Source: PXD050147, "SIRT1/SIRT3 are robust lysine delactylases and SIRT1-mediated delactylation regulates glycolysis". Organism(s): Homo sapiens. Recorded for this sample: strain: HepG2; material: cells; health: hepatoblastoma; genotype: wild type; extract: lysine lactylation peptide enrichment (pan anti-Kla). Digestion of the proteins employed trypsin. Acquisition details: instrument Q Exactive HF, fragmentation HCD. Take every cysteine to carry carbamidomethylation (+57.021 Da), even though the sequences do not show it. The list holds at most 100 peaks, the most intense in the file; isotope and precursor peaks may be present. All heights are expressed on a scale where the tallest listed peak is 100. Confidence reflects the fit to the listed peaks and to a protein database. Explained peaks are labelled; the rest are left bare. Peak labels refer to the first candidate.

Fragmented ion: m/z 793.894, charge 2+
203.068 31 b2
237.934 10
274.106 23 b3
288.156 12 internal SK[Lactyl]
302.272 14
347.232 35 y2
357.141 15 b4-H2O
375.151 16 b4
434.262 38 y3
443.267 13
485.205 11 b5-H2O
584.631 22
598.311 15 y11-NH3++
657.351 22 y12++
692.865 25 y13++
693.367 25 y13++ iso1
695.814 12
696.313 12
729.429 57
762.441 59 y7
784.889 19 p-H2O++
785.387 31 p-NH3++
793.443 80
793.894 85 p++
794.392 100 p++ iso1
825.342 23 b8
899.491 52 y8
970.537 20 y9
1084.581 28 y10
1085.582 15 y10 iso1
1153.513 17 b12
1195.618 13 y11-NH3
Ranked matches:
1. SDATQNAHGTGISK[Lactyl]K (confidence 85%)
Formula: C64H107N21O26
Calculated mass: 1585.7696 Da
Share of listed intensity explained: 77%
Backbone bonds with an ion: 9 of 14
Organism: Homo sapiens
Neutral mass: 1585.773 Da
Residues the ladder does not order: S1-D2, G9-I12, K14-K15